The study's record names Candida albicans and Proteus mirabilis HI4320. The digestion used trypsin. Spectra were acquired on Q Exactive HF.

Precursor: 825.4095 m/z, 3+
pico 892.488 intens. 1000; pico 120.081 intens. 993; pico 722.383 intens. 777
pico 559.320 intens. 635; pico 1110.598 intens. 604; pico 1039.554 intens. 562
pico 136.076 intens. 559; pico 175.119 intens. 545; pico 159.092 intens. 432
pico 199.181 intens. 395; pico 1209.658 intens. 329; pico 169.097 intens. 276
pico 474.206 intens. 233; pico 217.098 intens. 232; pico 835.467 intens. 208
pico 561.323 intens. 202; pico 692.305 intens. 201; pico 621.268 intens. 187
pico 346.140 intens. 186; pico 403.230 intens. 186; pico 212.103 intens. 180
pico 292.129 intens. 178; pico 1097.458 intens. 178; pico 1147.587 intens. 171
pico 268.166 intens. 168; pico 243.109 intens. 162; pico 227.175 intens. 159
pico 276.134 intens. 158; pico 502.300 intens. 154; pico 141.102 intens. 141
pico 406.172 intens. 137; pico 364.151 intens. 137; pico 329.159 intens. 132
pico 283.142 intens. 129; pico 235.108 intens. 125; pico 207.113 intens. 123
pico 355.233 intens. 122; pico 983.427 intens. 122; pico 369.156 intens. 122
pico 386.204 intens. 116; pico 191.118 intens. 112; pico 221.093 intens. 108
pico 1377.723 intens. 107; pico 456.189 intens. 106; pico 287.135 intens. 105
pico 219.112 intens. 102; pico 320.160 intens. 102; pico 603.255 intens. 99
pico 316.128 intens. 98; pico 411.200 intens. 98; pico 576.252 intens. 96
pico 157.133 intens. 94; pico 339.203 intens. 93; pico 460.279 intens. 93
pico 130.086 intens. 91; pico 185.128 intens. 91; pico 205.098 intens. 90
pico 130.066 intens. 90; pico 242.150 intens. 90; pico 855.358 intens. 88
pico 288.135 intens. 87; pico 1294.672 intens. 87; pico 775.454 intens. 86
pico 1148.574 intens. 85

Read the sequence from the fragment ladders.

The neutral mass is 2473.207 Da for the 3+ precursor at m/z 825.4095.

y ladder, starting at 19.018 for water plus a proton, read from the C-terminus:
y1 175.119: +156.101 = R
y3 403.230: +228.111 = possibly D + L/I, or E + V, or M + P
y4 502.300: +99.070 = V
y5 559.320: +57.020 = G
y6 722.383: +163.063 = Y
y7 835.467: +113.084 = L/I
y8 892.488: +57.021 = G
y9 1039.554: +147.066 = F
y10 1110.598: +71.044 = A
y11 1209.658: +99.060 = V
What is left from the last y ion to MH+: 1264.56 = a stretch that the mass alone does not identify

Reading the b ions from the N-terminus, with a proton (1.007) as the start:
b2 235.108: +234.101 = possibly A + Y, or F + S, or H + P
b3 364.151: +129.043 = E
b5 621.268: +257.117 = possibly A + W, or E + Q
b6 692.305: +71.037 = A
b7 855.358: +163.053 = Y
b8 983.427: +128.069 = Q
b9 1097.458: +114.031 = N

From b 1097.458, y 1209.658 and the neutral mass: 168.11 = possibly A + P

The steps fix <234.101>E<257.117>AYQN<168.11>VAFGLYGV<228.111>R, where a mass stands for residues that they leave open. Leu and Ile weigh the same, so both are written L.

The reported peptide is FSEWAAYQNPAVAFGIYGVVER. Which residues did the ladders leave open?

Gap 234.101 -> FS (234.100)
Gap 257.117 -> WA (257.116)
Gap 168.11 -> PA (168.090)
Gap 228.111 -> VE (228.111)
Calculated mass 2473.207 Da; observed 2473.207 Da.

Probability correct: 99%
What each peak is: [(175.12, "y1 +R"), (403.23, "y3 +VE"), (502.30, "y4 +V"), (559.32, "y5 +G"), (722.38, "y6 +Y"), (835.47, "y7 +I"), (892.49, "y8 +G"), (1039.55, "y9 +F"), (1110.60, "y10 +A"), (1209.66, "y11 +V"), (235.11, "b2 +FS"), (364.15, "b3 +E"), (621.27, "b5 +WA"), (692.31, "b6 +A"), (855.36, "b7 +Y"), (983.43, "b8 +Q"), (1097.46, "b9 +N"), (287.14, "y2-NH3"), (386.20, "y3-NH3"), (217.10, "b2-H2O"), (346.14, "b3-H2O"), (603.26, "b5-H2O"), (207.11, "a2"), (141.10, "internal PA-CO"), (169.10, "internal PA"), (191.12, "internal AF-CO"), (205.10, "internal FG"), (212.10, "internal NP"), (219.11, "internal AF"), (221.09, "internal YG"), (242.15, "internal AVA"), (243.11, "internal QN"), (268.17, "internal PAV"), (276.13, "internal AFG"), (283.14, "internal NPA"), (288.14, "internal EW-CO"), (292.13, "internal YQ"), (316.13, "internal EW"), (320.16, "internal YGV"), (329.16, "internal WAA"), (339.20, "internal PAVA"), (406.17, "internal YQN"), (411.20, "internal QNPA"), (120.08, "imm F"), (136.08, "imm Y"), (159.09, "imm W")]